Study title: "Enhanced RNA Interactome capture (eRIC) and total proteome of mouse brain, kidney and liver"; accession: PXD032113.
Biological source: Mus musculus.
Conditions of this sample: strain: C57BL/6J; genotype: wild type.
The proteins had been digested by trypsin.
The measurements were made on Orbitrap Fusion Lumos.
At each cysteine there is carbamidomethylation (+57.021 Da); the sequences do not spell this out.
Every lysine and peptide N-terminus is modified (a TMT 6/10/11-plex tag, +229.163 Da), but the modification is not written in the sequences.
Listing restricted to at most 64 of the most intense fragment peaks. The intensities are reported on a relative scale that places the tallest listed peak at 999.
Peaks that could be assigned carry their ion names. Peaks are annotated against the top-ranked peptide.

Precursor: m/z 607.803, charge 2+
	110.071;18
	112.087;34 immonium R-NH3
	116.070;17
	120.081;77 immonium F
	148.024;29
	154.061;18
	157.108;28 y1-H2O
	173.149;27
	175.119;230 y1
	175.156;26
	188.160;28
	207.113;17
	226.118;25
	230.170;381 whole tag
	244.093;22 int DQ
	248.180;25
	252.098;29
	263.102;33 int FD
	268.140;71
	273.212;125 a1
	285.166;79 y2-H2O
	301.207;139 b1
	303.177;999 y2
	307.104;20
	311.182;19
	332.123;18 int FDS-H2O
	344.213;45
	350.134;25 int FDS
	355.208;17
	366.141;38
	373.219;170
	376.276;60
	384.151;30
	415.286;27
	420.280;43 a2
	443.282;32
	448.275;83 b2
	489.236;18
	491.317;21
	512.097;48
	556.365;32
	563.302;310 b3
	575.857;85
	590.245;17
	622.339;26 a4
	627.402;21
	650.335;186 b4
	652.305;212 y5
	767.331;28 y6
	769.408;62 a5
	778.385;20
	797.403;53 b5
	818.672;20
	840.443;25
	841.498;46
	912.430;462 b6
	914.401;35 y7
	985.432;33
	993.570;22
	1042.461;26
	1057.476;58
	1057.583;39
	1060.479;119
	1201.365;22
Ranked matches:
1. AFDSFDQR, 0.99
Mods: only the fixed ones; Chemical formula: C51[13C]4H80N13[15N]O17; Calculated monoisotopic mass: 1213.5930 Da; Explained intensity: 72%; Cleavages seen: 7 of 7; Taxon: Mus musculus; Order not shown by the fragments: none